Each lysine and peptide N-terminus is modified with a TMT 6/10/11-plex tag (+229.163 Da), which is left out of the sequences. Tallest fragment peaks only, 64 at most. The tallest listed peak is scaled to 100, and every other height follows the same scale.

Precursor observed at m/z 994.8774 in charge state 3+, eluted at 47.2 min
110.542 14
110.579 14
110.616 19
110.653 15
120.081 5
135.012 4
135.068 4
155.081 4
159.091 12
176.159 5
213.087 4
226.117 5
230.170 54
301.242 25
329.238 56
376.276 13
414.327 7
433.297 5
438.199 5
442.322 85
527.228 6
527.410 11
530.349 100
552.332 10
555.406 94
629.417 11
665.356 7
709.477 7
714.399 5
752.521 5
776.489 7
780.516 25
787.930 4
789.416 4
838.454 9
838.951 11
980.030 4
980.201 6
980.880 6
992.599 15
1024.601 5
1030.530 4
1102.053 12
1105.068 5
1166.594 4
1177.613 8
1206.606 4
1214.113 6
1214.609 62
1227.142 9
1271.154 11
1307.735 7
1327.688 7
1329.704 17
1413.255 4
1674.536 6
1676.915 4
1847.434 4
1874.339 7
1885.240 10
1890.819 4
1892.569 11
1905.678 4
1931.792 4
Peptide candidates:
1. VLLPGAPDWQVFTPGETFFVPGK, carrying a sodium ion in place of a proton (+21.982 Da) at an undetermined site | very likely, 90%
Precursor neutral mass: 2981.610 Da
Fragment assignments: 376.276 y(1), 433.297 y(2), 530.349 y(3), 629.417 y(4), 776.489 y(5), 1024.601 y(7), 1329.704 y(10), 665.356 y(10)++, 789.416 y(12)++, 838.951 y(13)++, 1102.053 y(17)++, 1214.609 y(20)++, 1271.154 y(21)++, 1327.688 y(22)++, 329.238 b(1), 442.322 b(2), 555.406 b(3), 709.477 b(5), 780.516 b(6), 992.599 b(8), 301.242 a(1), 414.327 a(2), 527.410 a(3), 752.521 a(6), 155.081 internal PG, 213.087 internal PD, 226.117 internal PGA, 438.199 internal PGAPD, 527.228 internal PDWQ, 120.081 F immonium, 159.091 W immonium, 230.170 tag ion

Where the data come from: The proteins underwent trypsin digestion. Fragmentation was done with HCD.